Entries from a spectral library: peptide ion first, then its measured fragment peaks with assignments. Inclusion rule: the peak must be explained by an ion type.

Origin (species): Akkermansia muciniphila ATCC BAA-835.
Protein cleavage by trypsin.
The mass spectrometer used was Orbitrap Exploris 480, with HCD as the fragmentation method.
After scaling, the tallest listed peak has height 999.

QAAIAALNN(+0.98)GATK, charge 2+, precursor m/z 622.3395
101.071 80 a1
129.102 293 y1-H2O
147.112 122 y1
172.107 215 a2
182.092 153 b2-H2O
183.077 70 b2-NH3
200.103 353 b2
248.162 89 y2
253.129 139 b3-H2O
254.114 106 b3-NH3
256.166 82 internal AAI
271.140 451 b3
366.213 113 b4-H2O
367.198 190 b4-NH3
376.219 270 y4
384.225 88 b4
438.234 184 b5-NH3
491.245 266 y5
605.288 376 y6
613.331 787 precursor-H2O^2
718.372 366 y7
789.410 591 y8
860.448 999 y9
973.531 296 y10
1044.573 377 y11
Posterior probability: 0.99

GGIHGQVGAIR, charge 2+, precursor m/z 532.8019
110.071 572 immonium H
158.092 20 y1-NH3
175.119 114 y1
195.087 51 internal HG
200.139 19 a3
223.156 15 internal IH-CO
251.150 18 internal IH
271.177 18 y2-NH3
323.145 17 internal HGQ
337.198 160 a4
359.237 16 y3
365.193 142 b4
394.220 27 a5
410.727 28 y8-NH3^2
416.262 112 y4
419.238 894 y8^2
422.214 57 b5
475.781 42 y9^2
515.334 120 y5
523.797 78 precursor-H2O^2
550.273 66 b6
626.365 17 y6-NH3
643.388 149 y6
649.343 32 b7
683.382 42 y7-NH3
700.409 999 y7
706.356 15 b8
777.400 49 b9
820.440 16 y8-NH3
837.469 258 y8
890.483 17 b10
Posterior probability: 0.99

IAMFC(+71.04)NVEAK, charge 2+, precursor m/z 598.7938
104.053 403 immonium M
120.081 145 immonium F
129.102 328 y1-H2O
130.086 54 y1-NH3
147.113 110 y1
157.133 513 a2
175.090 78 internal AM-CO
185.129 713 b2
203.085 46 internal AM
218.150 166 y2
251.121 247 internal MF-CO
279.117 69 internal MF
289.096 69 internal C(+71.04)N
316.169 97 b3
322.121 49 internal FC(+71.04)
329.182 86 y3-H2O
347.192 141 y3
388.164 80 internal C(+71.04)NV
436.166 67 internal FC(+71.04)N
441.214 145 y7^2
446.263 98 y4
453.160 38 internal MFC(+71.04)
506.732 103 y8^2
517.204 71 internal C(+71.04)NVE
535.233 70 internal FC(+71.04)NV
542.253 69 y9^2
560.305 220 y5
734.350 866 y6
881.418 999 y7
1012.459 772 y8
1083.496 614 y9
Posterior probability: 0.90